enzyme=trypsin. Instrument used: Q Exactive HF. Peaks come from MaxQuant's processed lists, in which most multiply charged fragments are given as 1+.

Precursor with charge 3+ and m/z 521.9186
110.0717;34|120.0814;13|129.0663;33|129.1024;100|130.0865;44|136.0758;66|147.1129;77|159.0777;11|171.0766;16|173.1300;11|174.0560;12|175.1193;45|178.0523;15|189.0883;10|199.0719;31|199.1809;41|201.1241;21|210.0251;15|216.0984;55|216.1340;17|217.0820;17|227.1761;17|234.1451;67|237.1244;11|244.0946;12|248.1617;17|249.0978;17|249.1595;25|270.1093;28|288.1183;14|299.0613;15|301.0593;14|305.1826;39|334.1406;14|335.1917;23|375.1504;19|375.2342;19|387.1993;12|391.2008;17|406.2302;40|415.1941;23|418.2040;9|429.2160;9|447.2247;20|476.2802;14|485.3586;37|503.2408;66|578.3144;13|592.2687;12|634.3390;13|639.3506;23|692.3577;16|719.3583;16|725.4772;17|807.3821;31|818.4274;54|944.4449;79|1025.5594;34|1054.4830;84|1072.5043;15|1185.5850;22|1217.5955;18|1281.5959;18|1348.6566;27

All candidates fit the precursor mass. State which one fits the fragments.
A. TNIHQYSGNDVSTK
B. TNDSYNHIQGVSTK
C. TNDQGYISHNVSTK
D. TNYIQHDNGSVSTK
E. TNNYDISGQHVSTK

D

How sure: high
Matched peaks: 147.1129 = y1 | 248.1617 = y2 | 335.1917 = y3 | 578.3144 = y6 | 692.3577 = y7 | 807.3821 = y8 | 944.4449 = y9 | 1072.5043 = y10 | 1185.5850 = y11 | 1348.6566 = y12 | 216.0984 = b2 | 129.1024 = y1-H2O | 130.0865 = y1-NH3 | 1054.4830 = y10-H2O | 199.0719 = b2-NH3 | 391.2008 = internal NYI | 110.0717 = immonium H | 136.0758 = immonium Y